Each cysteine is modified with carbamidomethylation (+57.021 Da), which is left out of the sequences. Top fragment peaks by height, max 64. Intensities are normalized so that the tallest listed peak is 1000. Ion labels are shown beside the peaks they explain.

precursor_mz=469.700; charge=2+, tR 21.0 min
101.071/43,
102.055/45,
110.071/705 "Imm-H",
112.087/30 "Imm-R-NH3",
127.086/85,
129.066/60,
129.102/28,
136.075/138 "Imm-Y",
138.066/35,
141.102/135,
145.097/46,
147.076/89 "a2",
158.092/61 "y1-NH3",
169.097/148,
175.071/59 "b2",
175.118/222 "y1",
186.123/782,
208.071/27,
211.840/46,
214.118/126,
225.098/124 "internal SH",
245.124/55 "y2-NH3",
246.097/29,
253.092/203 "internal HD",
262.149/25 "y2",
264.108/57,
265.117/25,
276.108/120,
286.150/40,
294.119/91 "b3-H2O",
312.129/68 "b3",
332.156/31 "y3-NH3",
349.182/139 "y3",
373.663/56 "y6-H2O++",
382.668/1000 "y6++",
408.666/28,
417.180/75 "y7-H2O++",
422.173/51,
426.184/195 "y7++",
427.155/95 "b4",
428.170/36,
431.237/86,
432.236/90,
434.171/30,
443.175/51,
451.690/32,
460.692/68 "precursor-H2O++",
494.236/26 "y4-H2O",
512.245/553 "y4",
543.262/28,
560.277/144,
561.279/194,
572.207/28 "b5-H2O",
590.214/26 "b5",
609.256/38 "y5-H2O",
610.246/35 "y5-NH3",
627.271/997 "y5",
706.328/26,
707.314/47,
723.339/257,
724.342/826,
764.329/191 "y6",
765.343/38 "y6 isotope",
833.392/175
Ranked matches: {"SSHDYSSR": 0.99}
Monoisotopic mass: 937.3890 Da; Share of listed intensity explained: 58%; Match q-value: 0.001; Protein match: Protein bassoon (Bsn, O88737); Position in protein: 3465-3472; Organism: Mus musculus; Termini: one end was not made by the enzyme; Order not shown by the fragments: none

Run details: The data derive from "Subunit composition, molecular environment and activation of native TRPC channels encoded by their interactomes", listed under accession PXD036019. The study's record names Mus musculus and Rattus norvegicus. Conditions of this sample: material: brain plasma membrane-enriched fraction; genotype: TRPC1 knockout; treatment: affinity purification with anti-TRPC1 antibodies (1A+1B); extract: solubilised in ComplexioLyte CL-91. Proteins were digested with trypsin.